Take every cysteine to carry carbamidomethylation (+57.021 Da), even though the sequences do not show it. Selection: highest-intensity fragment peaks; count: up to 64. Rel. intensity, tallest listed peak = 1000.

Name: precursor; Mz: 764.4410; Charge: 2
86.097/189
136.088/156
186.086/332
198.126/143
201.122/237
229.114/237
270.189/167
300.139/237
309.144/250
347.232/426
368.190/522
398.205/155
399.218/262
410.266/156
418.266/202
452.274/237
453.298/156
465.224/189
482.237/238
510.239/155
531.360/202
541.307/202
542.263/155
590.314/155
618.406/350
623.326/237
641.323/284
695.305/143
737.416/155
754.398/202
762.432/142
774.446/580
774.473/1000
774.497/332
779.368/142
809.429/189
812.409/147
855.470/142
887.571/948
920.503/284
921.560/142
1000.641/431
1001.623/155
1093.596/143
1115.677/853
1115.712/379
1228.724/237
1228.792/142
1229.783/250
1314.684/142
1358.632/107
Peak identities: y3+ (347.232) | y4+ (418.266) | y5+ (531.360) | y8+ (774.473) | y9+ (887.571) | y10+ (1000.641) | y11+ (1115.677) | b7+ (641.323) | b8+ (754.398) | b6-H2O+ (510.239) | b7-H2O+ (623.326) | b12-NH3+ (1093.596) | Imm-L/I (86.097)
Proposed peptides:
  GGGQLDLLGVSLASLK: good, 90%
Molecular formula: C67H118N18O22 | Precursor mass error: +0.4 ppm | Share of listed intensity explained: 39% | Bonds covered: 7 of 15 | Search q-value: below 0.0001 | Source protein: Chromosome transmission fidelity protein 18 homolog (CHTF18, Q8WVB6) | Residues the ladder does not order: G1-L5, G9-S11, S14-K16

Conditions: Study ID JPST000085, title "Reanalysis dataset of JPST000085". Sample species: Homo sapiens. Sample conditions: strain: 585A1 induced pluripotent stem cell line; material: cells. The protease used was trypsin. Spectra from TripleTOF 5600.